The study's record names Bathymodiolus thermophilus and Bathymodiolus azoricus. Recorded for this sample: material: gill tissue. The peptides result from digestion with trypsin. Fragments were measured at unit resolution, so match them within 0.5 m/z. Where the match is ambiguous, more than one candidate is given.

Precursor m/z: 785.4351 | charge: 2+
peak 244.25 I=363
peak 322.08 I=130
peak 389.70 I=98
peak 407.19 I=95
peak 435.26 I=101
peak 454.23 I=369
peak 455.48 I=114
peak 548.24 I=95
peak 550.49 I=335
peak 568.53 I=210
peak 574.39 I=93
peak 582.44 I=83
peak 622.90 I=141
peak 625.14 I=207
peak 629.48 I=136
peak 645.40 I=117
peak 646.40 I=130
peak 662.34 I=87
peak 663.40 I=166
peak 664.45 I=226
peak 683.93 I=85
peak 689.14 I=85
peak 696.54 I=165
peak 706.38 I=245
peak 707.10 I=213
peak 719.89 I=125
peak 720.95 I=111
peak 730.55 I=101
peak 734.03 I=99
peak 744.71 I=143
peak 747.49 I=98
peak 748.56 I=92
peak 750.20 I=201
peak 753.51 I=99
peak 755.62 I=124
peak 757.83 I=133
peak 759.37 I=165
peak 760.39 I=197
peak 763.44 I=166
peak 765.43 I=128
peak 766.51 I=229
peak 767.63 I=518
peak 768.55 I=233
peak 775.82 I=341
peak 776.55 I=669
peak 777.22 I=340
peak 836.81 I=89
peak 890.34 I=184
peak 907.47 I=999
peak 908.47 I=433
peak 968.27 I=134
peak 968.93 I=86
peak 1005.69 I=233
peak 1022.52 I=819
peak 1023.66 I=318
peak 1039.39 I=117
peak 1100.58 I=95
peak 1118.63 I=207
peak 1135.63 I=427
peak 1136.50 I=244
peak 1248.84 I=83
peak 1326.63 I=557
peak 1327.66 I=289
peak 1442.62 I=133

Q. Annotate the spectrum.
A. 244.25 = y2 | 322.08 = b3 | 407.19 = a4 | 435.26 = b4 | 454.23 = y4 | 548.24 = b5 | 568.53 = y10 2+ | 582.44 = y5 | 663.40 = b6 | 706.38 = y12 2+ | 759.37 = b7-H2O | 760.39 = b7-NH3 | 776.55 = prec-H2O 2+ | 777.22 = b7 | 907.47 = y8 | 908.47 = y8 M+1 | 1022.52 = y9 | 1023.66 = y9 M+1 | 1135.63 = y10 | 1136.50 = y10 M+1 | 1326.63 = b12 | 1327.66 = b12 M+1

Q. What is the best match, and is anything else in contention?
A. ASYILDNPNKPLPK
Assignment confidence: firm, 99%

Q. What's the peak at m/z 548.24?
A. m/z 548.24 = b5; the first 5 residues (ASYIL), charge 1+.

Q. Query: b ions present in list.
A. b3, b4, b5, b6, b7 and b12.

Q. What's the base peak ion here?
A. At m/z 907.47 the ion is y8, which denotes the last 8 residues (NPNKPLPK), charge 1+.

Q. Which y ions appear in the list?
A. y2, y4, y5, y8, y9, y10 and y12.